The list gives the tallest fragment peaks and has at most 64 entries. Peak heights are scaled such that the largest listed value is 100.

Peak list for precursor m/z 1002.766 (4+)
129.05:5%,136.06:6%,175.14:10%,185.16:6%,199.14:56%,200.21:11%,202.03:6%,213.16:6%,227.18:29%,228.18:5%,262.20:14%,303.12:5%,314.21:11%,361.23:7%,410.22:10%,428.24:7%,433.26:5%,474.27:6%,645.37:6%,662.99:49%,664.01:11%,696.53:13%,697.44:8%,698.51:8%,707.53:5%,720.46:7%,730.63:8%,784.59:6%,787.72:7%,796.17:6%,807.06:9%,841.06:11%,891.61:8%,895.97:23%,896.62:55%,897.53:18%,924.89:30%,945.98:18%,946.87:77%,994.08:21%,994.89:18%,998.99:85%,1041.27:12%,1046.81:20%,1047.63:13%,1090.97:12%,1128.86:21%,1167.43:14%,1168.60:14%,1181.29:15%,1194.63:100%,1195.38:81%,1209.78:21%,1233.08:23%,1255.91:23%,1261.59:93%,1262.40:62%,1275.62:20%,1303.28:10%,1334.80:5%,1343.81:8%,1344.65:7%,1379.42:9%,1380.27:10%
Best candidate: LISNPTNFNHIAHMGPGDGIQILKDLPMNPRPQESR - 0.99
Calculated monoisotopic mass: 4007.0258 Da | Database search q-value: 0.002 | Precursor neutral mass: 4007.035 Da | Order not fixed by the main ion series: P5-I11, P16-D18, G19-I20, Q21-I22, L26-E34
Ion assignments: {"y32^3+ or y10-NH3": 1194.63, "y34^3+": 1261.59, "a2": 199.14, "y24^3+": 896.62, "y11^2+": 662.99, "b2": 227.18, "y22^2+": 1209.78, "y18^2+": 1046.81, "y23^2+": 1275.62, "y21^2+": 1181.29, "y2": 262.20, "b20^3+": 696.53, "y28^3+ or b29-H2O^3+": 1041.27, "y14^2+": 841.06, "b3": 314.21, "y1": 175.14, "b4-H2O": 410.22, "y25^2+": 1379.42, "y22^3+": 807.06, "y24^2+": 1343.81, "y12^2+": 720.46, "b4": 428.24, "b14^2+": 796.17, "y13^2+": 784.59}

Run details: The sample is from Homo sapiens. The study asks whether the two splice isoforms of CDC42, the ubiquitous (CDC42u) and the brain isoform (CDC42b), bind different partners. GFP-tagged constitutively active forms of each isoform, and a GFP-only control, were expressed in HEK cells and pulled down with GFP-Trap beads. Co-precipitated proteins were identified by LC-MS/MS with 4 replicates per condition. Sample details: strain: HEK; material: cell lysate; extract: GFP-Trap immunoprecipitation, on-bead trypsin/LysC digest; time: 2 days after transfection. The protein sample was treated with trypsin for digestion. The peptide ions were fragmented by HCD; the mass spectrometer was Orbitrap Fusion. Low-resolution MS/MS; allow 0.5 m/z on fragment masses.